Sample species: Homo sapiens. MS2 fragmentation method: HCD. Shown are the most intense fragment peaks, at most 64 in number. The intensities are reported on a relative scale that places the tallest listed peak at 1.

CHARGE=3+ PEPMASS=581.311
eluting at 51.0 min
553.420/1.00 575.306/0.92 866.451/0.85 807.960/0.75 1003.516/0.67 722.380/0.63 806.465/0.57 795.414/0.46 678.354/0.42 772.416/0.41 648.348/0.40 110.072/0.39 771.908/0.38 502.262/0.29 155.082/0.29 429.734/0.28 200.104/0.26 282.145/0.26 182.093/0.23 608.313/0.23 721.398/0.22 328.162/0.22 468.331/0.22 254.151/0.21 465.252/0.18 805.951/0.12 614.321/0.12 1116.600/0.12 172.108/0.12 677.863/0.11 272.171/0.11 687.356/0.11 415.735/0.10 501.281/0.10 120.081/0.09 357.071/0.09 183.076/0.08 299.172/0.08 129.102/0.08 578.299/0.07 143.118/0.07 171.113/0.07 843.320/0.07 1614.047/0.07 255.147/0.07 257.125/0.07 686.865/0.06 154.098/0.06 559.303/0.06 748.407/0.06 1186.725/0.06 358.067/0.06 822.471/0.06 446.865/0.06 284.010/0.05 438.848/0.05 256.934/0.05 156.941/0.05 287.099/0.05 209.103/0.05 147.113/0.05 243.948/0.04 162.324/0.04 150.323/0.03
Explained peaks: imm(H) = 110.072 | imm(F) = 120.081 | int(AV-CO) = 143.118 | int(AV) = 171.113 | a2+ = 172.108 | b2-H2O+ = 182.093 | b2-NH3+ = 183.076 | b2+ = 200.104 | int(HA) = 209.103 | y2-NH3+ = 255.147 | int(QQ) = 257.125 | y2+ = 272.171 | b3-NH3+ = 282.145 | b3+ = 299.172 | int(AQQ) = 328.162 | b8-H2O++ = 429.734 | b9-H2O++ = 465.252 | y4+ = 501.281 | y8++ = 502.262 | prec-H2O+++ = 575.306 | b6-H2O+ = 608.313 | y10-NH3++ = 614.321 | y5+ = 648.348 | y11-H2O++ = 677.863 | y11-NH3++ = 678.354 | y11++ = 686.865 | b7-H2O+ = 721.398 | y12++ = 722.380 | y13++ = 771.908 | y13++ iso1 = 772.416 | y6+ = 795.414 | y7+ = 866.451 | y8+ = 1003.516 | y9+ = 1116.600
Proposed sequence: QAVAQQIHAFFTQPR (prob. 99%)
PTMs: none; Monoisotopic mass: 1740.9060 Da; Intensity explained: 66%; Bonds covered: 10 of 14; Protein match: Fanconi anemia core complex-associated protein 24 (FAAP24, Q9BTP7); Protein positions: 201-215; Neutral mass: 1740.911 Da